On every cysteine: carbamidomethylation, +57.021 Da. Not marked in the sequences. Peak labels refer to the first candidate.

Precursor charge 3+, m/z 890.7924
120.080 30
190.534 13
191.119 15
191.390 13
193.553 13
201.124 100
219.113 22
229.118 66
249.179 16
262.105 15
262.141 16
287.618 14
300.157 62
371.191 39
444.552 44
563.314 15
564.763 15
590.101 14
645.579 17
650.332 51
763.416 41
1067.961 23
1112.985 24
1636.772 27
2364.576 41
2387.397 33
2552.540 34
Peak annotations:
m/z 262.141: y2 +DK
m/z 563.314: y5 +SIT
m/z 650.332: y6 +S
m/z 763.416: y7 +I
m/z 229.118: b2 +DL
m/z 300.157: b3 +A
m/z 371.191: b4 +A
m/z 201.124: a2
m/z 191.119: int FA-CO
m/z 219.113: int FA
m/z 120.080: F immonium
Peptide: DLAAEVFALLSSEQQSAFISSITDK - fairly confident
Chemical formula: C118H188N28O42
Backbone bonds with an ion: 7 of 24
Residues the ladder does not order: D1-L2, E5-F18, S21-T23, D24-K25

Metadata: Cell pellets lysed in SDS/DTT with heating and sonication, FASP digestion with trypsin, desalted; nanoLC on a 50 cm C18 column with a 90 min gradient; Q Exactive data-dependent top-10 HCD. Conditions of this sample: material: cell pellet. The protein sample was treated with trypsin for digestion. Acquired on Q Exactive.